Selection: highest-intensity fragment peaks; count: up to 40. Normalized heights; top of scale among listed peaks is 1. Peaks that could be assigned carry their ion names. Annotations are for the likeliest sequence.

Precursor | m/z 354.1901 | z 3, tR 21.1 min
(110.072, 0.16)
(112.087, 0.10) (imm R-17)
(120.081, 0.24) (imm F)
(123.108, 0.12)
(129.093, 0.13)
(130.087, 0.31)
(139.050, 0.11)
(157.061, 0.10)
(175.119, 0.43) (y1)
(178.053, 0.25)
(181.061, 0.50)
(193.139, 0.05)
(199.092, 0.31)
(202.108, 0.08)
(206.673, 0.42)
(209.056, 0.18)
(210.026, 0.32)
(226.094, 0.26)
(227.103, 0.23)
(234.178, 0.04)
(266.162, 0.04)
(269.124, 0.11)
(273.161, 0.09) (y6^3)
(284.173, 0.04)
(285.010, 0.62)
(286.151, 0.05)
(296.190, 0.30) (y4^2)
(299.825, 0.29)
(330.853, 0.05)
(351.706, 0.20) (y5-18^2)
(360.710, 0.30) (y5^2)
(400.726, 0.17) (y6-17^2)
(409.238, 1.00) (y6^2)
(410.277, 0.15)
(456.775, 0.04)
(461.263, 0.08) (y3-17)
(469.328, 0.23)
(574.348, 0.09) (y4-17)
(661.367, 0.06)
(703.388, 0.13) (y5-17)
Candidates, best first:
#1 ENPEIFRR 99%
Chemical formula: C46H73N15O14; Monoisotopic mass: 1059.5461 Da; Precursor mass error: +2.2 ppm; Matched intensity: 37%; Protein: Rubrerythrin (PFDSM3638_00630, A0A5C0XNS4); Residues: 206-213; Protein's organism: Pyrococcus furiosus; Stretches of unproven order: E1-N2, I5-R7

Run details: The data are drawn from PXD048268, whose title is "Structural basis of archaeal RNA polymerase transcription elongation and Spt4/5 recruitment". The analysed material came from Pyrococcus furiosus. The sample: strain: HisOnly; material: His-tag affinity eluate from cell lysate; genotype: plasmid expressing 6xHis-tag only; treatment: pulldown bait: His-tag only (control); time: 12 hours growth; medium: half-strength SME with yeast extract, peptone, pyruvate; setting: 95 °C, anaerobic. Cleavage enzyme: trypsin. Mass spectrometer: Q Exactive HF.